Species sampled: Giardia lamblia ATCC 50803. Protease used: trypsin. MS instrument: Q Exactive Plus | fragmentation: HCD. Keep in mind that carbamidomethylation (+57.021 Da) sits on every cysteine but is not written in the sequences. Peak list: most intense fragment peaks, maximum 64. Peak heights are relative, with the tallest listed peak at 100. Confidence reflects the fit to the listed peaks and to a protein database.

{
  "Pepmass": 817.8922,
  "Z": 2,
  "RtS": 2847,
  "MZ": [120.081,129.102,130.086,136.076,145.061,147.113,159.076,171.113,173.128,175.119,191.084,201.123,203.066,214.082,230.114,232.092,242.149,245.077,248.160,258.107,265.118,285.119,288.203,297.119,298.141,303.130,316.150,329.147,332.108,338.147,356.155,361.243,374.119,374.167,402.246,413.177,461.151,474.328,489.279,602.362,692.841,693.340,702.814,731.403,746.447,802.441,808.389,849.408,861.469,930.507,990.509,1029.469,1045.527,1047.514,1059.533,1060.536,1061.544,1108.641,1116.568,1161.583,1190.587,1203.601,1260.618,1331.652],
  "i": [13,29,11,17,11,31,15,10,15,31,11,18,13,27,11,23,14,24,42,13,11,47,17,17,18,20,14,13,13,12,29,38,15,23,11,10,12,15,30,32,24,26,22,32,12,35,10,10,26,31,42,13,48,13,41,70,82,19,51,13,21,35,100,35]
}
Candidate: LSDEEAEDNSAIITK
P(correct): 99%
PTMs: none
Monoisotopic mass: 1633.7683 Da
Precursor mass error: +1.0 ppm
Explained intensity: 28%
Backbone bonds with an ion: 10 of 14
Protein: Uncharacterized protein (GL50803_0013771, A8B9S3)
Neutral mass: 1633.770 Da
Interpreted peaks:
ion	m/z
y1	147.113
y2	248.160
y3	361.243
y4	474.328
y8	861.469
y9	990.509
y10	1061.544
y11	1190.587
b2	201.123
b3	316.150
y1-H2O	129.102
y1-NH3	130.086
b3-H2O	298.141
a2	173.128
SDE internal	332.108
DEE internal	374.119
SDEE internal	461.151
Probably co-isolated: SGSAAGSADQAELSNLR, charge 2, m/z 817.39; its peaks: b2 145.061, y1 175.119, b3 232.092, y2 288.203, b4 303.130, b5 374.167, y3 402.246, y4 489.279, y5 602.362, y6 731.403, y7 802.441, y9 1045.527, y10 1116.568, y11 1203.601, y12 1260.618, y13 1331.652